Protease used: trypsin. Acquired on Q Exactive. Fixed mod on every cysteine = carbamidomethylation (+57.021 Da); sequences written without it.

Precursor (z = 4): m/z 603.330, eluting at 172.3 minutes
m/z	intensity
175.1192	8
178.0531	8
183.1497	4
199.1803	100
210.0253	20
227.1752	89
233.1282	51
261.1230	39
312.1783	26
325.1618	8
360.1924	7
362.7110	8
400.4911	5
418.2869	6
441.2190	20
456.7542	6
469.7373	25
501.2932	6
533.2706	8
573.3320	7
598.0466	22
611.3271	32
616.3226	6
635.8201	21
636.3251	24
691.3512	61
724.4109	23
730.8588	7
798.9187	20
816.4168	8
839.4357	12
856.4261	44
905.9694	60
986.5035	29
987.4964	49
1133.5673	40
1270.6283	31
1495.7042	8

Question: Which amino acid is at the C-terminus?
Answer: Arginine (R).

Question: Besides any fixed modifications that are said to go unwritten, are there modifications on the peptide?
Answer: No.

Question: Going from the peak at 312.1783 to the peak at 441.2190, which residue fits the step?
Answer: The spacing of 129.0407 matches glutamate (E), whose residue mass is 129.0426.

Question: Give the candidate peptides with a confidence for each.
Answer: LILPYVDLNVHFFDLGIEHR - very strong, 99%

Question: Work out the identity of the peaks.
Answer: 175.12 -> y1, 312.18 -> y2, 441.22 -> y3, 611.33 -> y5, 724.41 -> y6, 362.71 -> y6²⁺, 839.44 -> y7, 986.50 -> y8, 1133.57 -> y9, 1270.63 -> y10, 635.82 -> y10²⁺, 798.92 -> y13²⁺, 856.43 -> y14²⁺, 905.97 -> y15²⁺, 987.50 -> y16²⁺, 227.18 -> b2, 199.18 -> a2, 233.13 -> internal-PY-CO, 261.12 -> internal-PY, 360.19 -> internal-PYV, 636.33 -> y10²⁺ iso1

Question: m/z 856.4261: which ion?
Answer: The signal at m/z 856.4261 is annotated y14²⁺: the last 14 residues (DLNVHFFDLGIEHR), charge 2+.

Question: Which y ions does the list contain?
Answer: y1, y2, y3, y5, y6, y7, y8, y9, y10, y13, y14, y15 and y16.